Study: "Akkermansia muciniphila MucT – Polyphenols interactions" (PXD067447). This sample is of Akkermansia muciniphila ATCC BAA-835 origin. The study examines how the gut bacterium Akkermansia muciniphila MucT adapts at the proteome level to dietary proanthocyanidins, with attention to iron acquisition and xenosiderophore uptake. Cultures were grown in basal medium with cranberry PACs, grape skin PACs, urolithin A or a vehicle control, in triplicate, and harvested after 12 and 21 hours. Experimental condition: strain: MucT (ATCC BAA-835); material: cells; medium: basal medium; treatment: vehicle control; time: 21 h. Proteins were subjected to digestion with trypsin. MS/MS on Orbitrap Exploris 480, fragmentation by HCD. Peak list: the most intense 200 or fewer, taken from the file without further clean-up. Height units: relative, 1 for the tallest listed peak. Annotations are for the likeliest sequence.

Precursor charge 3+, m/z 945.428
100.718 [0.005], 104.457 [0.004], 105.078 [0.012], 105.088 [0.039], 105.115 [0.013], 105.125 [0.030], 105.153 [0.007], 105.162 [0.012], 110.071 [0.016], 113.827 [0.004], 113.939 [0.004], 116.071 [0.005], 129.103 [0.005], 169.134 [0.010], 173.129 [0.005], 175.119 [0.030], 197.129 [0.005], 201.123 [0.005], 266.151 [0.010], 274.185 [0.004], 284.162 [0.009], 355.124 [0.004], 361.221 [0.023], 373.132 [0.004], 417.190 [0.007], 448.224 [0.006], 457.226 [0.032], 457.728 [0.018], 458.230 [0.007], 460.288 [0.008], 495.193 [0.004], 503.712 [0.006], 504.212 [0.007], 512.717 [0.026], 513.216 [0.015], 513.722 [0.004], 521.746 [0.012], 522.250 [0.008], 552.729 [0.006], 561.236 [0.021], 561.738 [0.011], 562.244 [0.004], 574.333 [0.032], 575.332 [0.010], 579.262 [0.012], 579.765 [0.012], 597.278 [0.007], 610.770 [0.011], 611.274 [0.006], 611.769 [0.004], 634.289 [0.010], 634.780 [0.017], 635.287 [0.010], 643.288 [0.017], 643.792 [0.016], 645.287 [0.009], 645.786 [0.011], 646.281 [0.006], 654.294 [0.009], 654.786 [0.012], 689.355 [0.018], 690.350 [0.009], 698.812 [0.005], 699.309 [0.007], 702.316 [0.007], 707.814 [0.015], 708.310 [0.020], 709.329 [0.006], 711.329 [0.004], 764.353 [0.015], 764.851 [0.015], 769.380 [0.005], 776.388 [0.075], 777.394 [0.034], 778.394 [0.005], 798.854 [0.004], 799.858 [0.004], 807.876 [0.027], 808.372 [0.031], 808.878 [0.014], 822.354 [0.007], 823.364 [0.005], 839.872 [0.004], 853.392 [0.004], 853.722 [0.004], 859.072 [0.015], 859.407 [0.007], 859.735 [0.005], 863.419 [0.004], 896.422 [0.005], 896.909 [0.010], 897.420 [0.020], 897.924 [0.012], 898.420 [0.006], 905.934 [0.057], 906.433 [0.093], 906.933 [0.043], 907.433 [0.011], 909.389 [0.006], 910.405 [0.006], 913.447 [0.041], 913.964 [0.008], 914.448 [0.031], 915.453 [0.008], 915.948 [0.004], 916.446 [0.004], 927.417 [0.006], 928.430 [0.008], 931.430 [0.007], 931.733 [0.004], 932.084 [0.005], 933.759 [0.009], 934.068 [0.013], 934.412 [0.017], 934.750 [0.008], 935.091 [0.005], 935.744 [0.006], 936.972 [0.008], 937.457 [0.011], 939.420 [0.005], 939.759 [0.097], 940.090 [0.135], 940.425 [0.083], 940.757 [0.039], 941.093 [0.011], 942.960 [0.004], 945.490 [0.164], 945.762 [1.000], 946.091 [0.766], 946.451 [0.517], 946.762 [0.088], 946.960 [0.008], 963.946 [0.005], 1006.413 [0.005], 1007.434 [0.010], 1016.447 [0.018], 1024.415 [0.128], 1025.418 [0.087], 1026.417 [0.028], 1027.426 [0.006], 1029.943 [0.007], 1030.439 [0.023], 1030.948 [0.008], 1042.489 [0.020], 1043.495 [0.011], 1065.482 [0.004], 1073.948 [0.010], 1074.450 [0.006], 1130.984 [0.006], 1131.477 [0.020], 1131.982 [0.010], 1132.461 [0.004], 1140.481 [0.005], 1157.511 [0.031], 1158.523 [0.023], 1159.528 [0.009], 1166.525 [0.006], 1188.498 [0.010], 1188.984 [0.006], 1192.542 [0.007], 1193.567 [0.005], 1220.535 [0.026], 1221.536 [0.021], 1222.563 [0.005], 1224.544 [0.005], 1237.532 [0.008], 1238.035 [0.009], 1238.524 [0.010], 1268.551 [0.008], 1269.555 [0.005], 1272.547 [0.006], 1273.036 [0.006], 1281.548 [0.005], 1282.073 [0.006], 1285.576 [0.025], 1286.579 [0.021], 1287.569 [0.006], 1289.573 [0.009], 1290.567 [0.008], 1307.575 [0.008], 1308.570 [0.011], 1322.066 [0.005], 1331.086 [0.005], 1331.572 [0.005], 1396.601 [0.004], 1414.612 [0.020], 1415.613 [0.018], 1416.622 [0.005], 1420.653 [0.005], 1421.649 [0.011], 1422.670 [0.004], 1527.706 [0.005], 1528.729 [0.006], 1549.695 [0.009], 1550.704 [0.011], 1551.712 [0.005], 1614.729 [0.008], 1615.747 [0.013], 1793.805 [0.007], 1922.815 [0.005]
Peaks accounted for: 175.119 y1 | 274.185 y2 | 361.221 y3 | 460.288 y4 | 574.333 y5 | 689.355 y6 | 776.388 y7 | 913.447 y8 | 457.226 y8 2+ | 1042.489 y9 | 521.746 y9 2+ | 1157.511 y10 | 579.262 y10 2+ | 1285.576 y11 | 643.288 y11 2+ | 1414.612 y12 | 707.814 y12 2+ | 1527.706 y13 | 764.353 y13 2+ | 1614.729 y14 | 807.876 y14 2+ | 905.934 y16 2+ | 417.190 b3 | 561.236 b5 | 708.310 b6 | 822.354 b7 | 909.389 b8 | 1024.415 b9 | 512.717 b9 2+ | 1220.535 b11 | 610.770 b11 2+ | 1307.575 b12 | 654.294 b12 2+ | 1420.653 b13 | 1549.695 b14 | 1029.943 b18 2+ | 1130.984 b20 2+ | 1237.532 b22 2+ | 896.422 y8-NH3 | 448.224 y8-H2O 2+ | 1140.481 y10-NH3 | 1268.551 y11-NH3 | 634.289 y11-H2O 2+ | 634.780 y11-NH3 2+ | 1396.601 y12-H2O | 698.812 y12-H2O 2+ | 699.309 y12-NH3 2+ | 798.854 y14-H2O 2+ | 1793.805 y16-NH3 | 897.420 y16-NH3 2+ | 1006.413 b9-H2O | 503.712 b9-H2O 2+ | 552.729 b10-NH3 2+ | 1289.573 b12-H2O | 645.287 b12-H2O 2+ | 702.316 b13-NH3 2+ | 1272.547 b23-NH3 2+ | 1322.066 b24-NH3 2+ | 1192.542 a11 | 939.420 prec-H2O 3+ | 939.759 prec-NH3 3+ | 169.134 internal-PV-CO | 173.129 internal-SL-CO | 197.129 internal-PV | 201.123 internal-SL | 266.151 internal-PVS-H2O | 284.162 internal-PVS | 355.124 internal-EQD-H2O | 373.132 internal-EQD | 110.071 imm(H) | 457.728 y8 2+ M+1 | 458.230 y8 2+ M+2 | 504.212 b9-H2O 2+ M+1 | 513.216 b9 2+ M+1 | 513.722 b9 2+ M+2 | 522.250 y9 2+ M+1 | 562.244 b5 M+1 | 575.332 y5 M+1 | 579.765 y10 2+ M+1 | 611.274 b11 2+ M+1 | 635.287 y11-NH3 2+ M+1 | 643.792 y11 2+ M+1 | 645.786 b12-H2O 2+ M+1 | 764.851 y13 2+ M+1 | 777.394 y7 M+1 | 778.394 y7 M+2 | 808.372 y14 2+ M+1 | 808.878 y14 2+ M+2 | 823.364 b7 M+1 | 897.924 y16-NH3 2+ M+1 | 898.420 y16-NH3 2+ M+2 | 906.433 y16 2+ M+1 | 906.933 y16 2+ M+2 | 907.433 y16 2+ M+3 | 914.448 y8 M+1 | 915.453 y8 M+2 | 940.090 prec-NH3 3+ M+1 | 940.425 prec-NH3 3+ M+2 | 940.757 prec-NH3 3+ M+3 | 1025.418 b9 M+1 | 1026.417 b9 M+2 | 1027.426 b9 M+3 | 1043.495 y9 M+1 | 1158.523 y10 M+1 | 1159.528 y10 M+2 | 1221.536 b11 M+1 | 1238.035 b22 2+ M+1 | 1269.555 y11-NH3 M+1 | 1286.579 y11 M+1 | 1290.567 b12-H2O M+1 | 1308.570 b12 M+1 | 1415.613 y12 M+1 | 1416.622 y12 M+2 | 1550.704 b14 M+1 | 1551.712 b14 M+2
Call: MERSGFNSDPVSLEQDEHSDNVSVR
Match probability: 0.99
Mods: none | Formula: C115H180N36O46S | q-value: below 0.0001 | Protein match: non-specific serine/threonine protein kinase (Amuc_1421, B2UKX1) | Protein's organism: Akkermansia muciniphila